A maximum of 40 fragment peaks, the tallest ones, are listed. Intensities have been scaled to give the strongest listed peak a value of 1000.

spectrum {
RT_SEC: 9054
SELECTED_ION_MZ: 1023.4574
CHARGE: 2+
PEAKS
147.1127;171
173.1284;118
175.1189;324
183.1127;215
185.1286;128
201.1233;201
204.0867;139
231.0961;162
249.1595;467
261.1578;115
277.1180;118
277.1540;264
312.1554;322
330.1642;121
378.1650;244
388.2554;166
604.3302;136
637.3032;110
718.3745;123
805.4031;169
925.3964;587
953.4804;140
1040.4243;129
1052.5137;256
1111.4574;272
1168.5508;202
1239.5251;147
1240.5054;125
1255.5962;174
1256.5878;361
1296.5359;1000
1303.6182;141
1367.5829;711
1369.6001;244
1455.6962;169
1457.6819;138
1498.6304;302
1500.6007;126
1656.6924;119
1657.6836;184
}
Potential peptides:
1. YLLGTMAGGAADC(cam)QFWER | 90%
Chemical formula: C90H132N24O27S2 | Calculated mass: 2044.9135 Da | From protein: Proteasome subunit beta (A0A5K4F079) | Protein positions: 102-119 | Taxon: Schistosoma mansoni | Neutral mass: 2044.900 Da
Identified fragments: y11 1296.5359, y12 1367.5829, y6 925.3964, a2 249.1595, y1 175.1189, y13 1498.6304, y8 1111.4574, b2 277.1540, y15 13C 1657.6836, y10 1239.5251, y7 1040.4243, y15 1656.6924, y4 637.3032
Likely also present: VTEFLSLSSEFSNSEAGLK/2 at m/z 1023.01, with y1 147.1127, b2 201.1233, b3 330.1642, y4 388.2554, y6 604.3302, y7 718.3745, y8 805.4031, y11 1168.5508, y14 1455.6962

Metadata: Sample origin: Schistosoma mansoni. Sample details: material: male head; time: adult, 45 days after mouse infection; sex: male. Cleavage enzyme: trypsin.